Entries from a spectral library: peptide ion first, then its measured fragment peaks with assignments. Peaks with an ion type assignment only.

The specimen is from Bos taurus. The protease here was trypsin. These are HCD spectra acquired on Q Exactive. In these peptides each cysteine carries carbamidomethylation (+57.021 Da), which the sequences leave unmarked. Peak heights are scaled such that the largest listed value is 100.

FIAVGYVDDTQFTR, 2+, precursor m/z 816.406
* [175.119, 21.99] "y1+"
* [233.163, 55.22] "a2+"
* [261.159, 49.38] "b2+"
* [332.198, 73.08] "b3+"
* [652.339, 25.66] "y5+"
* [882.389, 34.59] "y7+"
* [981.457, 32.21] "y8+"
* [1144.543, 46.34] "y9+"
* [1201.549, 100.00] "y10+"
* [1300.628, 24.18] "y11+"
* [1371.645, 48.91] "y12+"
P(correct): 0.99

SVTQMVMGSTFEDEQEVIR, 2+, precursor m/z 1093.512
* [175.120, 18.71] "y1+"
* [187.107, 17.23] "b2+"
* [260.162, 20.71] "a3+"
* [288.202, 14.36] "y2+"
* [398.203, 16.39] "b4-H2O+"
* [529.245, 34.92] "b5-H2O+"
* [547.257, 29.80] "b5+"
* [628.316, 19.92] "b6-H2O+"
* [646.326, 13.64] "b6+"
* [705.317, 15.67] "y12++"
* [756.399, 14.56] "y6-NH3+"
* [888.432, 16.56] "y7+"
* [1164.543, 24.75] "y9+"
* [1265.601, 30.19] "y10+"
* [1409.655, 95.72] "y12+"
* [1540.691, 100.00] "y13+"
* [1639.771, 54.25] "y14+"
* [1770.814, 24.17] "y15+"
P(correct): 0.99

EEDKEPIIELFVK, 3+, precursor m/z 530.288
* [147.113, 20.48] "y1+"
* [215.139, 12.39] "int. IE-CO"
* [227.176, 4.70] "int. II"
* [228.172, 6.24] "y2-H2O+"
* [231.098, 5.73] "a2+"
* [233.164, 6.17] "int. LF-CO"
* [241.082, 16.48] "b2-H2O+"
* [243.135, 24.93] "int. IE"
* [244.131, 11.32] "int. DK"
* [246.181, 28.42] "y2+"
* [261.159, 5.76] "int. LF"
* [355.653, 6.90] "b6-H2O++"
* [356.107, 8.13] "b3-H2O+"
* [356.218, 18.75] "int. IIE"
* [360.229, 5.62] "int. LFV"
* [372.191, 9.05] "int. ELF-H2O"
* [373.173, 5.01] "int. EDK"
* [374.736, 8.12] "y6++"
* [390.201, 14.27] "int. ELF"
* [393.247, 25.59] "y3+"
* [470.226, 6.30] "int. DKEP"
* [484.203, 15.49] "b4-H2O+"
* [489.269, 7.69] "int. ELFV"
* [503.286, 9.44] "int. IELF"
* [506.335, 35.30] "y4+"
* [613.246, 73.24] "b5-H2O+"
* [617.371, 19.08] "y5-H2O+"
* [631.255, 13.54] "b5+"
* [635.376, 73.00] "y5+"
* [710.301, 49.37] "b6-H2O+"
* [728.308, 14.38] "b6+"
* [748.461, 100.00] "y6+"
* [823.381, 51.81] "b7-H2O+"
* [841.390, 17.00] "b7+"
* [861.547, 7.28] "y7+"
* [936.471, 4.84] "b8-H2O+"
* [958.590, 11.24] "y8+"
P(correct): 0.99